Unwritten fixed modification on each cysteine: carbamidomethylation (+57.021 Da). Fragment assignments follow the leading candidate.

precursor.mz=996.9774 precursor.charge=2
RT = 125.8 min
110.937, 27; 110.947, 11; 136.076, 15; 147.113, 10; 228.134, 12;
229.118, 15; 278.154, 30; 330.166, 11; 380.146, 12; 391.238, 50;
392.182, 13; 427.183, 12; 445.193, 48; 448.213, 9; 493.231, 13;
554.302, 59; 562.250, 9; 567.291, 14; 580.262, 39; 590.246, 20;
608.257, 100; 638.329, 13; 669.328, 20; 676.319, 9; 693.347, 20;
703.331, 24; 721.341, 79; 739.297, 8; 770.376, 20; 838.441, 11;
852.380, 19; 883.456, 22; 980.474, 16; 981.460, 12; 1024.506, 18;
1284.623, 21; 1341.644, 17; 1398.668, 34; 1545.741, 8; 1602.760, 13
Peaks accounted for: [(567.291, "y5"), (638.329, "y6 +A"), (838.441, "y8 +TV"), (1024.506, "y10 +GE"), (1284.623, "y12 +PY"), (1341.644, "y13 +G"), (1398.668, "y14 +G"), (1545.741, "y15 +F"), (1602.760, "y16 +G"), (228.134, "b3 +AGV"), (330.166, "internal ETV"), (136.076, "immonium Y")]
Proposed peptides:
- AGVYGFGGPYGETVATGAYR | very high
PTMs: none
Theoretical neutral mass: 1991.9377 Da
Matched intensity: 21%
Bonds covered: 10 of 19
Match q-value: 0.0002
Protein's organism: Gallus gallus
Neutral mass: 1991.940 Da
Cleavage: one end was not made by the enzyme
Order taken from the database: A1-V3, P9-Y10, G11-E12, T13-V14, T16-R20

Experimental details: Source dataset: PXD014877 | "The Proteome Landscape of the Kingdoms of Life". Automated in-StageTip (PreOmics iST) lysis, reduction and alkylation at 95 °C, trypsin/LysC digestion; eukaryotic peptides fractionated into 8 high-pH reversed-phase fractions; nanoLC on uPAC micropillar columns, label-free DDA on Q Exactive HF-X. Recorded for this sample: organism: Gallus gallus; fraction: high-pH fraction 7. Protein digestion was performed with trypsin. Acquired with HCD fragmentation.